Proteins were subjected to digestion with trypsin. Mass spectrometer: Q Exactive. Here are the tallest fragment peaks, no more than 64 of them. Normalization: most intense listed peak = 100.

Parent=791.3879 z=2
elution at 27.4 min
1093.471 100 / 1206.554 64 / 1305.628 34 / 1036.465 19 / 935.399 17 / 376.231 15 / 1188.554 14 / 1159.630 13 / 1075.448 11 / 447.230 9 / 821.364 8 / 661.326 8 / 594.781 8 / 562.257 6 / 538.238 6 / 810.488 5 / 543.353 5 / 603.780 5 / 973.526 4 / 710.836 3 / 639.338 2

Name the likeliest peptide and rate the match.
1. LYVLGTNC(cam)VDNGTR - almost certain, 99%

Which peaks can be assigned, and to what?
447.230 (y4), 538.238 (y10-H2O^2+), 562.257 (y5), 594.781 (y11-H2O^2+), 603.780 (y11^2+), 661.326 (y6), 821.364 (y7), 935.399 (y8), 1075.448 (y10-H2O), 1093.471 (y10), 1188.554 (y11-H2O), 1206.554 (y11), 1305.628 (y12)

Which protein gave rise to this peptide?
7-hydroxymethyl chlorophyll a reductase, chloroplastic (HCAR, Q8GS60), residues 228 to 241; the same sequence is also encoded elsewhere (other genes: 3).

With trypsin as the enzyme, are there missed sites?
No, none.

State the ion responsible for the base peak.
That's y10 at m/z 1093.471, in other words the last 10 residues (GTNCVDNGTR), charge 1+.